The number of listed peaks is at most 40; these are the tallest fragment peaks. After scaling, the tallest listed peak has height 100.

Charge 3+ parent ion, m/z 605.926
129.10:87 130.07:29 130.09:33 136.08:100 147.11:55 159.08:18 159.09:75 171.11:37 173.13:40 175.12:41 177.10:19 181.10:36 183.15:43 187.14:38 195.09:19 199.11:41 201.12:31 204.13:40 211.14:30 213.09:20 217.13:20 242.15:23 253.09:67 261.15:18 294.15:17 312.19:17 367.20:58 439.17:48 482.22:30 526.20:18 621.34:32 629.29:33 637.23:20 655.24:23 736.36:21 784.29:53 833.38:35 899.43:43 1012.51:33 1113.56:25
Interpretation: DHWSEEAQGFFDYGK
Posterior probability: 0.99
Modified residues: none | Formula: C83H106N20O27 | Monoisotopic mass: 1814.7536 Da | Bond coverage: 11 of 14 | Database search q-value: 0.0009 | Source protein: Mannosyl-oligosaccharide glucosidase (mogs-1, Q19426) | Protein positions: 594-608 | Taxon: Caenorhabditis elegans | Neutral mass: 1814.756 Da | Stretches of unproven order: D1-H2, A7-Q8, G9-F10
Assignments:
129.10 87 y1-H2O
130.07 29 n/a
130.09 33 y1-NH3
136.08 100 imm Y
147.11 55 y1
159.08 18 n/a
159.09 75 imm W
171.11 37 n/a
173.13 40 n/a
175.12 41 n/a
177.10 19 n/a
181.10 36 n/a
183.15 43 n/a
187.14 38 n/a
195.09 19 n/a
199.11 41 n/a
201.12 31 n/a
204.13 40 y2
211.14 30 n/a
213.09 20 n/a
217.13 20 n/a
242.15 23 n/a
253.09 67 b2
261.15 18 n/a
294.15 17 n/a
312.19 17 n/a
367.20 58 y3
439.17 48 b3
482.22 30 y4
526.20 18 b4
621.34 32 n/a
629.29 33 y5
637.23 20 b5-H2O
655.24 23 b5
736.36 21 n/a
784.29 53 b6
833.38 35 y7
899.43 43 n/a
1012.51 33 n/a
1113.56 25 n/a

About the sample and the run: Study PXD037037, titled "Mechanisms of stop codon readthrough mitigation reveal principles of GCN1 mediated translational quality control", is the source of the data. Species listed for the study: Caenorhabditis elegans and Homo sapiens. The sample was digested using trypsin. Run on Q Exactive HF, fragmented with HCD.